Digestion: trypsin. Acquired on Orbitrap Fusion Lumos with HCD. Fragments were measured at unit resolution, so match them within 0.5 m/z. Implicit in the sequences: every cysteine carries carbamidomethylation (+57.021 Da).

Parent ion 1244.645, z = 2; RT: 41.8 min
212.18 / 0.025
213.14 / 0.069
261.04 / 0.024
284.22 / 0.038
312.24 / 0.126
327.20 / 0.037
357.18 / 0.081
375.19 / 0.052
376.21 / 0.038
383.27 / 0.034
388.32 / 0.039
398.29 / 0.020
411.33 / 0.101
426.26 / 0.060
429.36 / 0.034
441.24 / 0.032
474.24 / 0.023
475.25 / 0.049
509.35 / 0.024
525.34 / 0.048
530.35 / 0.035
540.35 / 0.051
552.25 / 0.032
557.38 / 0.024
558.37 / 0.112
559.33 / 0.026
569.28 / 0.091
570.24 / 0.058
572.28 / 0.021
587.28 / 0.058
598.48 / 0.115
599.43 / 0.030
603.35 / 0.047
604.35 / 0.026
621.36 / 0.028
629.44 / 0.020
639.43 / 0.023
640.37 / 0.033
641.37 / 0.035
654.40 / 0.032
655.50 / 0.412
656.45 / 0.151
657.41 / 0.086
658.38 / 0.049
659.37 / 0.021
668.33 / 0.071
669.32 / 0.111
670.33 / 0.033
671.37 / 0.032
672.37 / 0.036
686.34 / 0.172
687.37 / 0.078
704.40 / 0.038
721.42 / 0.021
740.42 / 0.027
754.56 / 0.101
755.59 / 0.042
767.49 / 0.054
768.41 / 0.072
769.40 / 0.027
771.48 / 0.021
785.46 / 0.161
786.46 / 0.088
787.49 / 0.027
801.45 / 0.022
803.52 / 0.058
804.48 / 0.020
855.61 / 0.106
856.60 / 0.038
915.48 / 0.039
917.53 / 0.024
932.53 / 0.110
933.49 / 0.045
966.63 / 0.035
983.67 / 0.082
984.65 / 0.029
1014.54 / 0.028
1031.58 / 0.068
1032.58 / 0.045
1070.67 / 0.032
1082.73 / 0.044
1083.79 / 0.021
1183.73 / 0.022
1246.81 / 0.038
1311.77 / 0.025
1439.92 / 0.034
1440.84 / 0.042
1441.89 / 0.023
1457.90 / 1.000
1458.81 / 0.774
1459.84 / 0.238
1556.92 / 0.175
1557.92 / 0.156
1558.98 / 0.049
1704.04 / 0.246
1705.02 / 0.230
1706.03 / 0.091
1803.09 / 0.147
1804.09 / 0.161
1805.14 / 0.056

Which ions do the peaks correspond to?
y3 +LQK at 388.32, y5 +PI at 598.48, y6 +G at 655.50, y7 +V at 754.56, y8 +T at 855.61, y9 +Q at 983.67, y10 +V at 1082.73, y13 +PDY at 1457.90, y14 +V at 1556.92, y15 +F at 1704.04, y16 +V at 1803.09, b2 +EM at 261.04, b3 +N at 375.19, b5 +PD at 587.28, b6 +V at 686.34, b7 +V at 785.46, b8 +F at 932.53, b9 +V at 1031.58, y9-NH3 at 966.63, y13-H2O at 1439.92, y13-NH3 at 1440.84, b3-H2O at 357.18, b5-H2O at 569.28, b6-H2O at 668.33, b6-NH3 at 669.32, b7-H2O at 767.49, b7-NH3 at 768.41, b8-NH3 at 915.48, b9-NH3 at 1014.54, y5 iso1 at 599.43, y6 iso1 at 656.45, b6-NH3 iso1 at 670.33, b6 iso1 at 687.37, y7 iso1 at 755.59, b7-NH3 iso1 at 769.40, b7 iso1 at 786.46, y8 iso1 at 856.60, b8 iso1 at 933.49, y9 iso1 at 984.65, b9 iso1 at 1032.58, y10 iso1 at 1083.79, y13-NH3 iso1 at 1441.89, y13 iso1 at 1458.81, y14 iso1 at 1557.92, y15 iso1 at 1705.02, y16 iso1 at 1804.09

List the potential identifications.
EMNPDVVFVPDYVQTVGPILQK (confidence 0.99)

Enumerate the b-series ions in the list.
b2, b3, b5, b6, b7, b8 and b9.

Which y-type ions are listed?
y3, y5, y6, y7, y8, y9, y10, y13, y14, y15 and y16.

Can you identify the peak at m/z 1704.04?
The ion y15 accounts for m/z 1704.04: the last 15 residues (FVPDYVQTVGPILQK), charge 1+.